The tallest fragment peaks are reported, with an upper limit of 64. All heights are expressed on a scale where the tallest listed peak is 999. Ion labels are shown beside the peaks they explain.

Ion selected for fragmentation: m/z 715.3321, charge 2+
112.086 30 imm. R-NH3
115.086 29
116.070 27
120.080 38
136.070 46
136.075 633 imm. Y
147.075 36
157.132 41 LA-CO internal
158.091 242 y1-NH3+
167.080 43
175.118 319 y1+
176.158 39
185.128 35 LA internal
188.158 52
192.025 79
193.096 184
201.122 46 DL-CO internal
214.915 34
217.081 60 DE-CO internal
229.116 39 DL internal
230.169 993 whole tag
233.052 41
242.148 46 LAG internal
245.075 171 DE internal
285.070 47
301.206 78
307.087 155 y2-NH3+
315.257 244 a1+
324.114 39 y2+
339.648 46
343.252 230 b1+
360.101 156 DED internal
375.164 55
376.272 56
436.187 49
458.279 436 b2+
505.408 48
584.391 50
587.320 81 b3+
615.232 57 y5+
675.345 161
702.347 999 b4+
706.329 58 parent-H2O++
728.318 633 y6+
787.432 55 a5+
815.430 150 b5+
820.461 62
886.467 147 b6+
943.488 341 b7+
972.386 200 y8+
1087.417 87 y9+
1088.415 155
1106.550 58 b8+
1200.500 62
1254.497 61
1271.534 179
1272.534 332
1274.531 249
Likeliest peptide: (tmt)-LDEDLAGYC(mmts)R, 99%
Modified residues: a TMT 6/10/11-plex tag on the N-terminus and methylthio (MMTS) blocking on C9
Calculated monoisotopic mass: 1428.6580 Da
Intensity explained: 74%
Bonds covered: 9 of 9
Order not fixed by the main ion series: none

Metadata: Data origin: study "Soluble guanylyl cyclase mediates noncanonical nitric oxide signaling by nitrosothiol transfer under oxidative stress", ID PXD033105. Species in the dataset: Mus musculus and Rattus norvegicus. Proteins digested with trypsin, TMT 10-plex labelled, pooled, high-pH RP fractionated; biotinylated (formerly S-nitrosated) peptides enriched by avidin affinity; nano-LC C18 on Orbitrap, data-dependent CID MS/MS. The proteins underwent trypsin digestion. Recorded on Q Exactive HF.